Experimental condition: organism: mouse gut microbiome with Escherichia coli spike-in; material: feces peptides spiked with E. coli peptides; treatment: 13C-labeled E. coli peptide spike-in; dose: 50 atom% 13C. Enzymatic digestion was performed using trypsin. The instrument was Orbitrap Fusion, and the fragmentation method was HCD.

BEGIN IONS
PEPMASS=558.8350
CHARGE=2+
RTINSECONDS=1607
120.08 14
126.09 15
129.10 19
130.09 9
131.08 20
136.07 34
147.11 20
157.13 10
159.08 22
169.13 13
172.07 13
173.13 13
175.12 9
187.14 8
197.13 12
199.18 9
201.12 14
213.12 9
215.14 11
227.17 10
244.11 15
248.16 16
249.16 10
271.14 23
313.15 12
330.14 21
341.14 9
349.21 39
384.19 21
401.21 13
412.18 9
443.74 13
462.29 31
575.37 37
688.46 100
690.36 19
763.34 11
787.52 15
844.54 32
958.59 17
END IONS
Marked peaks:
ion	m/z
y(1)	147.11
y(2)	248.16
y(3)	349.21
y(4)	462.29
y(5)	575.37
y(6)	688.46
y(7)	787.52
y(8)	844.54
y(9)	958.59
b(2)	159.08
b(4)	330.14
y(1)-H2O	129.10
y(1)-NH3	130.09
b(5)-NH3	412.18
a(2)	131.08
internal-NG	172.07
internal-IT-CO	187.14
internal-IT-H2O	197.13
internal-II-CO	199.18
internal-IT	215.14
internal-II	227.17
internal-NGV	271.14
Call: ASNGVIIITTK (confidence 0.95)
Modified residues: none; Theoretical neutral mass: 1115.6550 Da; Mass error: +0.4 ppm; Bonds covered: 9 of 10; Observed mass: 1115.655 Da; Residues whose order the peaks leave open: A1-S2